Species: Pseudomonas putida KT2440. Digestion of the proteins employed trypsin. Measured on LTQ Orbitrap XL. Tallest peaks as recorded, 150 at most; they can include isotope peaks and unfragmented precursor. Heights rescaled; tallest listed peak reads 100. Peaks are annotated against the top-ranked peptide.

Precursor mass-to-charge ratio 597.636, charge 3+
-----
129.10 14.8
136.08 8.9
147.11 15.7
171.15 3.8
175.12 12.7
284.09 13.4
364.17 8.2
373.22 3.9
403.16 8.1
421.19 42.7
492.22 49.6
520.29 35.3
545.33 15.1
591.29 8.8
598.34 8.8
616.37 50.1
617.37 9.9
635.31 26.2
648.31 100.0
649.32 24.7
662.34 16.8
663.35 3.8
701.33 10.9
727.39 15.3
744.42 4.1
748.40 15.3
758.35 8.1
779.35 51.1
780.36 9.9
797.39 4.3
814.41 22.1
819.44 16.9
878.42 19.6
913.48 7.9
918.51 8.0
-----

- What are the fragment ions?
  y1 at 147.11 | y3 at 364.17 | y4 at 421.19 | y5 at 492.22 | y6 at 591.29 | y7 at 648.31 | y8 at 779.35 | y9 at 878.42 | b7 at 701.33 | b8 at 814.41 | b9 at 913.48 | y1-H2O at 129.10 | b8-NH3 at 797.39 | y7 13C at 649.32 | y8 13C at 780.36

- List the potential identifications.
  - MNSPLSAIVVMGVAGC[+57.0215]GK (prob. 95%)
- M[+15.9949]NAPLSAIVVMGVAGC[+57.0215]GK (prob. 5%)

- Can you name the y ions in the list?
  y1, y3, y4, y5, y6, y7, y8 and y9.

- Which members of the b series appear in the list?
  b7, b8 and b9.

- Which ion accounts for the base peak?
  The m/z 648.31 peak is y7, meaning the last 7 residues (GVAGCGK), charge 1+.